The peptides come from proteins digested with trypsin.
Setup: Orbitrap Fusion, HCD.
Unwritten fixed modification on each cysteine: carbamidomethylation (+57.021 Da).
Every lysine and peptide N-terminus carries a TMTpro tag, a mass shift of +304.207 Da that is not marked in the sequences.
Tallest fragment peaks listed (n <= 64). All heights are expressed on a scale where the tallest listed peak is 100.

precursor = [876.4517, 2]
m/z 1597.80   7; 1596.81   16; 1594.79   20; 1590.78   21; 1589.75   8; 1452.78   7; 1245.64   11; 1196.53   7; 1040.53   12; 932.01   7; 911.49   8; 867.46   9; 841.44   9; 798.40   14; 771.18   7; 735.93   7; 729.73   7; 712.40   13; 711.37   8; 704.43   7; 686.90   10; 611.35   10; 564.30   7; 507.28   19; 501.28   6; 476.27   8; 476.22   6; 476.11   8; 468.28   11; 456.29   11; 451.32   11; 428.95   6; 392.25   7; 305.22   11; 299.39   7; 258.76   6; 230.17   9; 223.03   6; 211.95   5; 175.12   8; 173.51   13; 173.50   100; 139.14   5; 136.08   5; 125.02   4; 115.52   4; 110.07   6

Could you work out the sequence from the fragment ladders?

The precursor ion (m/z 876.4517, charge 2+) has a neutral mass of 1750.889 Da.

In the y series, reading runs from the C-terminus and begins at water plus a proton (19.018):
y1 451.32: +432.30 = K(+304.21)
y2 611.35: +160.03 = C(+57.02)
y3 712.40: +101.05 = T
y4 841.44: +129.04 = E
y(n) 1245.64: +404.20 = unidentified residues
From the last y ion to the whole peptide (MH+): 506.26 = a gap that fits D + S, after taking off the terminal +304.21 (order open)

b series, read from the N-terminus, starting from a proton (1.007):
b1 392.25: +391.24 = S with the terminal +304.21
b2 507.28: +115.03 = D
b3 564.30: +57.02 = G
b4 711.37: +147.07 = F
b5 798.40: +87.03 = S
b6 911.49: +113.09 = L/I
b7 1040.53: +129.04 = E
From the last b ion to the whole peptide (MH+ - H2O): 693.36 = unidentified residues

Peptide match SDGFSIETCK; calc. mass 1750.906 Da. The masses do not tell L from I, so that choice is not read from the ladders.

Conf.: fairly high
Peaks accounted for: tag ion at 305.22; b1 at 392.25; y1 at 451.32; b2 at 507.28; b3 at 564.30; y2 at 611.35; b4 at 711.37; y3 at 712.40; b5 at 798.40; y4 at 841.44; p-18^2+ at 867.46; b6 at 911.49; b7 at 1040.53; y8 at 1245.64